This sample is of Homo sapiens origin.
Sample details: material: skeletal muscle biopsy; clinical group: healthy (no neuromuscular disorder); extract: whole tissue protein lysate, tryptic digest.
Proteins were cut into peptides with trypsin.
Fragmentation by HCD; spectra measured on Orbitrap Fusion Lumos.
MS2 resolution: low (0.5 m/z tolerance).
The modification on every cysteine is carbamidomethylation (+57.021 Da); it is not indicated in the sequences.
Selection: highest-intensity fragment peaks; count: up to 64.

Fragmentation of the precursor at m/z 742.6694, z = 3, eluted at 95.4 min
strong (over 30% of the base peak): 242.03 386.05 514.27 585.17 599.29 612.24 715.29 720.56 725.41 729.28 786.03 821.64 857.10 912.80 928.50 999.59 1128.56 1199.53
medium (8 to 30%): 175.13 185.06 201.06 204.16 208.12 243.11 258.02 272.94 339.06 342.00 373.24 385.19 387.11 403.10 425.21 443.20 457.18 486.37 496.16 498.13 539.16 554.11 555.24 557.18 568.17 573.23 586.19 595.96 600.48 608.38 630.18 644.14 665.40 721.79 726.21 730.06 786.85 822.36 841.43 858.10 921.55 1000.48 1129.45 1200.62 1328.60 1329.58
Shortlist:
  CELQ(-17.03)AALEEAEASLEHEEGK, 0.35
  CEIQ(-17.03)AALEEAEASLEHEEGK, 0.35
Precursor neutral mass: 2224.986 Da
Assignments for the first candidate:
| m/z | ion |
|---|---|
| 857.10 | y16 2+ |
| 821.64 | y15 2+ |
| 999.59 | y9 |
| 786.03 | y14 2+ |
| 514.27 | b4 |
| 585.17 | b5 |
| 1128.56 | y10 |
| 928.50 | y8 |
| 729.28 | y13 2+ |
| 912.80 | y17 2+ |
| 1199.53 | y11 |
| 599.29 | y5 |
| 204.16 | y2 |
| 1328.60 | y12 |
| 496.16 | b4-H2O |
| 1000.48 | y9 M+1 |
| 1329.58 | y12 M+1 |
| 1200.62 | y11 M+1 |
| 1129.45 | y10 M+1 |
| 568.17 | b5-NH3 |
| 841.43 | y7 |
| 403.10 | b3 |
| 385.19 | b3-H2O |